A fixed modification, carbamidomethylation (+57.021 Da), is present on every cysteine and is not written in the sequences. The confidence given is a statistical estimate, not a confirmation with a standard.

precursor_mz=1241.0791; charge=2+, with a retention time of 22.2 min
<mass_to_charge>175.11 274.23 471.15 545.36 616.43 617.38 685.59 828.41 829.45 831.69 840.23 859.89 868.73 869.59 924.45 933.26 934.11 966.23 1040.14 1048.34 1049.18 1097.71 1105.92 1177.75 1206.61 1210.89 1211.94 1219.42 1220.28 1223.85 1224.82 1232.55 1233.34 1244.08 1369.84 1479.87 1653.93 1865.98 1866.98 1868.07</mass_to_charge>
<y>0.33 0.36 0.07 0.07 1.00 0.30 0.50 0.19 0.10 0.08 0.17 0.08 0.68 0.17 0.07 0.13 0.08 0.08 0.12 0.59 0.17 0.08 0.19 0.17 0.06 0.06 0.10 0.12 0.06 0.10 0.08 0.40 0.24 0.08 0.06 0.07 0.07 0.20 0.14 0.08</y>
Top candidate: AAEDTEEGPPDREAGKPDAAAEVR (0.99)
Modifications: none
Formula: C101H161N31O42
Theoretical neutral mass: 2480.1415 Da
Precursor error: +0.8 ppm
Backbone bonds with an ion: 12 of 23
Protein: Proteophosphoglycan ppg4, related (TGME49_224540, S8F0G0)
Order not fixed by the main ion series: A1-E3, T5-E6, P9-D11, R12-K16, P17-D18
Assignments:
y1: 175.11
y2: 274.23
b5-17: 471.15
y5: 545.36
y6: 616.43
y13^2: 685.59
y8: 828.41
y8 M+1: 829.45
y16^2: 840.23
y17^2: 868.73
y18^2: 933.26
b21^2: 1040.14
y20^2: 1048.34
y21^2: 1105.92
p-18^2: 1232.55
y13: 1369.84
b16: 1653.93
b18: 1865.98
b18 M+1: 1866.98

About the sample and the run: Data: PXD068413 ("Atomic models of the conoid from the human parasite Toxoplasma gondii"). The biological material was derived from Toxoplasma gondii. The digest was prepared with trypsin. Spectra were acquired on Orbitrap Eclipse. Fragments were measured at unit resolution, so match them within 0.5 m/z.